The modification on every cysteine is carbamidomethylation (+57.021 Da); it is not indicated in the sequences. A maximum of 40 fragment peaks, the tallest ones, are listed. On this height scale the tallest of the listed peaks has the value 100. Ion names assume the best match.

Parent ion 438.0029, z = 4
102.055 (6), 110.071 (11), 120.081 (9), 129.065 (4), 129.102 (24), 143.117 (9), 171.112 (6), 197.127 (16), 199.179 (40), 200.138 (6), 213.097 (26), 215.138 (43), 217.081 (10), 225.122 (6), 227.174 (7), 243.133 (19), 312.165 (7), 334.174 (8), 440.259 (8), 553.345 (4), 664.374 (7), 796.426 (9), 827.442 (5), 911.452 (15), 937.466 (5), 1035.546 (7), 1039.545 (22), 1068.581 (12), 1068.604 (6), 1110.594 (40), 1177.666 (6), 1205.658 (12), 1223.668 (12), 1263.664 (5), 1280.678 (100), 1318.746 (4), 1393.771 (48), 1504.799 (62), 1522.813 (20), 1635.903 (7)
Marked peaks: 213.10 = y2 +HG | 312.17 = y3 +V | 440.26 = y4 +K | 553.35 = y5 +L | 796.43 = y7 +DQ | 911.45 = y8 +D | 1039.55 = y9 +K | 1223.67 = y11 +LA | 1280.68 = y12 +G | 1393.77 = y13 +I | 1522.81 = y14 +E | 1635.90 = y15 +I | 227.17 = b2 +LI | 1068.58 = b10 | 664.37 = y6-NH3 | 1205.66 = y11-H2O | 1263.66 = y12-NH3 | 1504.80 = y14-H2O | 199.18 = a2 | 143.12 = int IG-CO | 171.11 = int IG | 200.14 = int AK | 215.14 = int IE-CO | 225.12 = int IE-H2O | 243.13 = int IE | 102.06 = imm E | 110.07 = imm H
Possible sequences:
1. LIEIGLAKDDQLKVHG: confident, 99%
Modifications: none
Molecular formula: C78H133N21O24
Precursor mass error: -0.4 ppm
Bonds covered: 13 of 15
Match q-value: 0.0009

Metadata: Source organism: Mus musculus. Recorded for this sample: extract: 80% acetonitrile supernatant, HLB solid phase extraction, reduced and alkylated peptides. Take into account that no protease digestion was applied to these peptides. Instrument: Q Exactive.